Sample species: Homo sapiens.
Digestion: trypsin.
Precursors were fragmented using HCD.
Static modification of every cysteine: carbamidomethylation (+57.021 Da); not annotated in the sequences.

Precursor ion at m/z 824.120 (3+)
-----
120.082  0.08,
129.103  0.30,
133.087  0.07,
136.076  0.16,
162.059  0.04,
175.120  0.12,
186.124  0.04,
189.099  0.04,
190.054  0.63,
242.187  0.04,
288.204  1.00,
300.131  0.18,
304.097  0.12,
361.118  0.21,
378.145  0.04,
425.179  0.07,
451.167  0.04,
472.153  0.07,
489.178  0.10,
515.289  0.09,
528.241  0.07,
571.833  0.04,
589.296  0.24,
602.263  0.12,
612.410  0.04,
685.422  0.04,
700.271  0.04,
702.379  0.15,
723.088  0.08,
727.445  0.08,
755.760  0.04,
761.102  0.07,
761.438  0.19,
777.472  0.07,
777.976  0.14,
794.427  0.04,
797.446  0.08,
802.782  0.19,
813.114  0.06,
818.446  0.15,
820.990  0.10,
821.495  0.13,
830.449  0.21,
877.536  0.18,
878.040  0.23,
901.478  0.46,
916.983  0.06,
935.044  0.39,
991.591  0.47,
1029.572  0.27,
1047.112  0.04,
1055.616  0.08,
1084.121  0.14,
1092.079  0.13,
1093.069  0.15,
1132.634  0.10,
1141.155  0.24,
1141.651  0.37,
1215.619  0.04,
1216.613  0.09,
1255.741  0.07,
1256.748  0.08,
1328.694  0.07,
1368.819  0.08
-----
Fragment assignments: 175.120 y(1) +R, 288.204 y(2) +I, 589.296 y(5) +GED, 702.379 y(6) +L, 901.478 y(8) +AQ, 1029.572 y(9) +K, 515.289 y(9)++, 571.833 y(10)++ +I, 1255.741 y(11) +I, 1368.819 y(12) +L, 777.472 y(14)++ +GK, 820.990 y(15)++ +S, 877.536 y(16)++ +L, 935.044 y(17)++ +D, 991.591 y(18)++ +L, 1055.616 y(19)++ +Q, 1084.121 y(20)++ +G, 723.088 y(20)+++, 1141.155 y(21)++ +N, 761.102 y(21)+++, 190.054 b(1) +(ac)-M(ox), 304.097 b(2) +N, 361.118 b(3) +G, 489.178 b(4) +Q, 602.263 b(5) +L, 1215.619 b(11), 1328.694 b(12) +I, 1092.079 b(20)++, 1047.112 y(19)-NH3++, 1132.634 y(21)-NH3++, 425.179 b(4)-CH4SO, 472.153 b(4)-NH3, 700.271 b(6)-NH3, 162.059 a(1), 802.782 precursor-CH4SO+++, 818.446 precursor-NH3+++, 186.124 internal GK, 242.187 internal KL, 300.131 internal NGQ, 761.438 y(21)+++ isotope, 821.495 y(15)++ isotope, 878.040 y(16)++ isotope, 1141.651 y(21)++ isotope, 1256.748 y(11) isotope
Top hit: (ac)-M(ox)NGQLDLSGKLIIKAQLGEDIR, 99%
Chemical formula: C106H184N30O35S; Monoisotopic mass: 2469.3261 Da; Cleavages seen: 17 of 21; Protein match: Protein TFG (TFG, Q92734); Residues: 1-22; Protein's organism: Homo sapiens; Observed mass: 2469.338 Da; Order taken from the database: G9-K10, A15-Q16, G18-D20